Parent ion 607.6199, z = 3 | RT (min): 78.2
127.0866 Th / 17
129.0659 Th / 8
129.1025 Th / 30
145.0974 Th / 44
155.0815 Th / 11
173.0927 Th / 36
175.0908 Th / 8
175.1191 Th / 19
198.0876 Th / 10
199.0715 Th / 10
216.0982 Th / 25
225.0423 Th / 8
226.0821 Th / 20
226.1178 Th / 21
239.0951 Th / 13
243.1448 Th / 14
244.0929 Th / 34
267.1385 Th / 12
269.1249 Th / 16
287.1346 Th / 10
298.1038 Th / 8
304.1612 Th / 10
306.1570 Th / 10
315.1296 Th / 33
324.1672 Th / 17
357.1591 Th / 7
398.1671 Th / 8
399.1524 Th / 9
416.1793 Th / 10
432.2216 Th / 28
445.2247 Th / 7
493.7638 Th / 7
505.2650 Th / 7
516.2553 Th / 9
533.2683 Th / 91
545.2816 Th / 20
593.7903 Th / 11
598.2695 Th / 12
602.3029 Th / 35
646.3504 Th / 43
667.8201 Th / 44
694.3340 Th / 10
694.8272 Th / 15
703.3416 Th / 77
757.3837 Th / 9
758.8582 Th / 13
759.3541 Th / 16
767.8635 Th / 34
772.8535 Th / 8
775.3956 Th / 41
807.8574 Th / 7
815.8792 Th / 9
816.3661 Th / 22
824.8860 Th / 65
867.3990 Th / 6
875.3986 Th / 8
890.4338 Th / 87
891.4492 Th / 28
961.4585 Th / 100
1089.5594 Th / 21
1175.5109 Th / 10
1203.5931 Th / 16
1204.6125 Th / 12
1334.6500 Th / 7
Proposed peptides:
#1 ATNEAMNKADELTQER - 99%
PTMs: none; Elemental formula: C72H121N23O30S; Calculated monoisotopic mass: 1819.8370 Da; Precursor mass error: +0.5 ppm; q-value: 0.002; Protein: Nucleoid-associated protein SAV0479 (SAV0479, P67262); Protein's organism: Staphylococcus aureus; Neutral mass: 1819.838 Da; Order not shown by the fragments: none
Peak annotations:
* 145.0974 = a2
* 155.0815 = b2-H2O
* 173.0927 = b2
* 175.1191 = y1
* 198.0876 = internal TN-H2O
* 216.0982 = internal TN
* 226.0821 = internal NE-H2O
* 243.1448 = internal NK
* 244.0929 = internal NE
* 267.1385 = y4 2+
* 269.1249 = b3-H2O
* 287.1346 = b3
* 304.1612 = y2
* 315.1296 = internal NEA
* 398.1671 = b4-H2O
* 399.1524 = b4-NH3
* 416.1793 = b4
* 432.2216 = y3
* 445.2247 = internal AMNK
* 533.2683 = y4
* 545.2816 = y9 2+
* 593.7903 = y10-NH3 2+
* 602.3029 = y10 2+
* 646.3504 = y5
* 667.8201 = y11 2+
* 694.3340 = y12-H2O 2+
* 694.8272 = y12-NH3 2+
* 703.3416 = y12 2+
* 757.3837 = y6-H2O
* 758.8582 = y13-H2O 2+
* 759.3541 = b14 2+
* 767.8635 = y13 2+
* 775.3956 = y6
* 815.8792 = y14-H2O 2+
* 816.3661 = y14-NH3 2+
* 824.8860 = y14 2+
* 875.3986 = y15 2+
* 890.4338 = y7
* 961.4585 = y8
* 1089.5594 = y9
* 1175.5109 = b11
* 1203.5931 = y10
* 1334.6500 = y11

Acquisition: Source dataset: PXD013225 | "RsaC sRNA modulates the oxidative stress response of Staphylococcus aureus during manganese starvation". Organism(s): Staphylococcus aureus. Sample details: material: cytoplasmic proteins; method: label-free nanoLC-MS/MS. Enzyme: trypsin.